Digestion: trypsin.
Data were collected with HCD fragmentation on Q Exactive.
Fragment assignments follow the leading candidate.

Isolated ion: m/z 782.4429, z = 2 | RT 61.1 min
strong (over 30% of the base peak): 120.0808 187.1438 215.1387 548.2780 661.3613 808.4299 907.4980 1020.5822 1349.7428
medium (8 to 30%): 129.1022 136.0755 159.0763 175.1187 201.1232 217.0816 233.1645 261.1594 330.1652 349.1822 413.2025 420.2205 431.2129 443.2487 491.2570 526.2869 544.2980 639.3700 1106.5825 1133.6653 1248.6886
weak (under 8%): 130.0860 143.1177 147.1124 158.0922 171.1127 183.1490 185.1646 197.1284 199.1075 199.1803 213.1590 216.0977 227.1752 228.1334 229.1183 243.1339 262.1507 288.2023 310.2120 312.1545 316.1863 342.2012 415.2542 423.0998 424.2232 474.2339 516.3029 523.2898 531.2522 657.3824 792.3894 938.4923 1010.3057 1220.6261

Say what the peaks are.
imm. F	120.0808
internal IG-CO	143.1177
y(1)-NH3	158.0922
internal AS	159.0763
internal IG	171.1127
y(1)	175.1187
internal LV-CO	185.1646
a(2)	187.1438
b(2)-H2O	197.1284
internal LL-CO	199.1803
internal DL-CO	201.1232
internal LV	213.1590
b(2)	215.1387
internal TD	217.0816
internal LL	227.1752
internal DL	229.1183
internal FI-CO	233.1645
internal FI	261.1594
y(2)	262.1507
internal ITD-H2O	312.1545
b(3)	316.1863
internal ITD	330.1652
internal DLL	342.2012
y(3)	349.1822
b(4)-H2O	413.2025
y(4)	420.2205
b(4)	431.2129
internal ITDL	443.2487
y(5)-NH3	474.2339
y(5)	491.2570
a(5)	516.3029
b(5)-H2O	526.2869
y(6)-NH3	531.2522
b(5)	544.2980
y(6)	548.2780
b(6)-H2O	639.3700
b(6)	657.3824
y(7)	661.3613
y(8)	808.4299
y(9)	907.4980
y(10)	1020.5822
y(11)	1133.6653
y(12)	1248.6886
y(13)	1349.7428

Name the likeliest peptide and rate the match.
TITDLLVFIGAASSR
Confidence: 0.99

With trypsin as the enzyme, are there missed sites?
Zero.